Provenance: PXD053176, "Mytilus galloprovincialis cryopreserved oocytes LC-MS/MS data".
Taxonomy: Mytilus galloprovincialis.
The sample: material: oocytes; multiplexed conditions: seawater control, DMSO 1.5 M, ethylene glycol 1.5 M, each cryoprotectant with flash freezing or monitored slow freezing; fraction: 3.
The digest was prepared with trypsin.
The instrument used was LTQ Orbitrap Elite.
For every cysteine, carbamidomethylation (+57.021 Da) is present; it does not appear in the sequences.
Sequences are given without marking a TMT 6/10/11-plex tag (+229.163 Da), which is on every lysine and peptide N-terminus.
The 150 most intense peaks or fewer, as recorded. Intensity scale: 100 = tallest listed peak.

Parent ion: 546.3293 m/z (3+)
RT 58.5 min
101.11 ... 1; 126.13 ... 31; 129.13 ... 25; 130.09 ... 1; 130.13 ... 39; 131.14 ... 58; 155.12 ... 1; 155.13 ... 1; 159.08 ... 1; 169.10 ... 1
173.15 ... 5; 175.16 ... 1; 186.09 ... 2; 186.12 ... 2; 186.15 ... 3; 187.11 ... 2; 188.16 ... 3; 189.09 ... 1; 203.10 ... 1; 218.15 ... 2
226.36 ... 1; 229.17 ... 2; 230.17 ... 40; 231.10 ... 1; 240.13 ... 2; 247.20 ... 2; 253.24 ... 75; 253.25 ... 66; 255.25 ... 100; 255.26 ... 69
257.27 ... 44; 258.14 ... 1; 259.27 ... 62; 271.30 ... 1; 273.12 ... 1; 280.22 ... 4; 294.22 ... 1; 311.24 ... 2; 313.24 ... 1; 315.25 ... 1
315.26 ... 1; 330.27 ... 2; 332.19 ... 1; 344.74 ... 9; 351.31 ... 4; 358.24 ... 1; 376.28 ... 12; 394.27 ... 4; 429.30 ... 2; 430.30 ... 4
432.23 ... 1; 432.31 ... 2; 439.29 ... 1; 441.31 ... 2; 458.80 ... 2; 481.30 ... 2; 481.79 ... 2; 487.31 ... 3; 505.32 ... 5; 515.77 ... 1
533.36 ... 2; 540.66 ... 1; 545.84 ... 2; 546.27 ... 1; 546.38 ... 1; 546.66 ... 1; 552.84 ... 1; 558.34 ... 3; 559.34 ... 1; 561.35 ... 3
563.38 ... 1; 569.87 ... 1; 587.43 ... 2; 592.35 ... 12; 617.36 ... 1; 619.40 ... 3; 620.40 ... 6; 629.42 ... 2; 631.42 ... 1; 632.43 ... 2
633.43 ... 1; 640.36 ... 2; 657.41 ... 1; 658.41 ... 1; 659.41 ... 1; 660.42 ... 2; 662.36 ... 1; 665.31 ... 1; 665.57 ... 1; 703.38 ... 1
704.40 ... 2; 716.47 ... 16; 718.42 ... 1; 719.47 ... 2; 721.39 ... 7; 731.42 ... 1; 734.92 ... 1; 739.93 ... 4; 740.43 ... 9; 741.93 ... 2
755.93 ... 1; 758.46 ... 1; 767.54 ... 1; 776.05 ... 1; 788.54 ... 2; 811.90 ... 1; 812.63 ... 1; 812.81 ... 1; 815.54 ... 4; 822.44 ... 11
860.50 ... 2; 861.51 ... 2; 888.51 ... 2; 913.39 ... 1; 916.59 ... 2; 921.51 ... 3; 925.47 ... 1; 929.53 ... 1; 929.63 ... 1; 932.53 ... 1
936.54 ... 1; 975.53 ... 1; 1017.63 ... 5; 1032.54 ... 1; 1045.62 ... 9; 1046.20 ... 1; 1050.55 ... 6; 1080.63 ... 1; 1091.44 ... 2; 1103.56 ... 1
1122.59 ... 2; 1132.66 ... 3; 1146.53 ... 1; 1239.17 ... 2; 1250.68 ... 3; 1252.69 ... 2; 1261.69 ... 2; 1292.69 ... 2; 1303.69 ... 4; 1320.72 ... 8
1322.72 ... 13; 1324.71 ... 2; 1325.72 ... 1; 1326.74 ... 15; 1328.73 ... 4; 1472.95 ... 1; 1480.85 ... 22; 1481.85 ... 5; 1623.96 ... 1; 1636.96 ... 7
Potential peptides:
1. KEVTESEK | fairly confident, 90%
PTMs: only the fixed ones
Molecular formula: C63[13C]12H128N13[15N]3O23
Monoisotopic mass: 1635.9652 Da
Error: +0.5 ppm
Cleavages seen: 7 of 7
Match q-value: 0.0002
Source protein: Pyruvate dehydrogenase E1 component subunit alpha (MGAL_10B090288, A0A8B6BVX9)
Peak assignments:
126.13 tag reporter
129.13 tag reporter
130.13 tag reporter
131.14 tag reporter
230.17 tag ion
294.22 b1 2+
376.28 y1
458.80 b4 2+
487.31 y2-H2O
505.32 y2
540.66 precursor-NH3 3+
587.43 b1
592.35 y3
703.38 y4-H2O
716.47 b2
721.39 y4
815.54 b3
822.44 y5
916.59 b4
921.51 y6
1017.63 a5
1032.54 y7-H2O
1045.62 b5
1050.55 y7
1132.66 b6
1261.69 b7
1636.96 precursor